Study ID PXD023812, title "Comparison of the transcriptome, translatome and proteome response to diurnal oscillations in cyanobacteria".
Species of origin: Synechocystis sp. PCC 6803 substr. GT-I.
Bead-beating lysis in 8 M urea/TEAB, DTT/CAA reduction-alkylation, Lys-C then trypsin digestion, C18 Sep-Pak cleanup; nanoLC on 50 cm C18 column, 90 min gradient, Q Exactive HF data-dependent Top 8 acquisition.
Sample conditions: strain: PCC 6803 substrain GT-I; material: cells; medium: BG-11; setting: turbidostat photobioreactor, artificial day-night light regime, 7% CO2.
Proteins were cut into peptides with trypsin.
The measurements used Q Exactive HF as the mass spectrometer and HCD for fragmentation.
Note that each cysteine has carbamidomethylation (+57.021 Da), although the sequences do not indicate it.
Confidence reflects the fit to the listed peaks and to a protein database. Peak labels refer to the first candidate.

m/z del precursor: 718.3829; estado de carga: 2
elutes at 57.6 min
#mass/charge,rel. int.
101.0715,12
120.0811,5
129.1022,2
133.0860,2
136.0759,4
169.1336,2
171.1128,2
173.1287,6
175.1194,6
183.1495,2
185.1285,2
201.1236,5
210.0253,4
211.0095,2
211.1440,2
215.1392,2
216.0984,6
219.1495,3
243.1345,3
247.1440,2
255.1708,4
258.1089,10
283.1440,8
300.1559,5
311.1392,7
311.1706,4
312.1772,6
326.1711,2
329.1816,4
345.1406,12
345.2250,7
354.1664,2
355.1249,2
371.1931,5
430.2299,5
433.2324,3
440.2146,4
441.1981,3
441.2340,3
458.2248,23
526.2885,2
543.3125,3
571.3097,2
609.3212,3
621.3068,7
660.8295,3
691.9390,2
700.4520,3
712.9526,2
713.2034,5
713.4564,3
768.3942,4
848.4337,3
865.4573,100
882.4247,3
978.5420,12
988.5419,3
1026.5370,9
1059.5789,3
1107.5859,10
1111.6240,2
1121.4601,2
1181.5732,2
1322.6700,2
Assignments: y7 at 865.4573, b4 at 458.2248, immonium Q at 101.0715, int SQE at 345.1406, y8 at 978.5420, y9 at 1107.5859, int QE at 258.1089, y3 at 345.2250, y1 at 175.1194, a2 at 173.1287, int SQ at 216.0984, b2 at 201.1236, int QEI at 371.1931, immonium F at 120.0811, a4 at 430.2299, int EGL at 300.1559, b3 at 329.1816, b3-H2O at 311.1706, b4-H2O at 440.2146, a5 at 543.3125, int EI at 243.1345, y7(2+) at 433.2324, y7-NH3 at 848.4337, y10-H2O(2+) at 609.3212, b4-NH3 at 441.1981, b5 at 571.3097, int IP-CO at 183.1495, int GL at 171.1128, int IP at 211.1440, y11 at 1322.6700, int EI-CO at 215.1392
Plausible peptides:
#1 LSQEIPFFEGLR [confident]
Calculated monoisotopic mass: 1434.7507 Da
Explained intensity: 71%
Source protein: Catabolite gene activator protein (sll1371, P74171)
Taxon: Synechocystis sp.
Measured neutral mass: 1434.751 Da
Order not shown by the fragments: P6-E9, G10-L11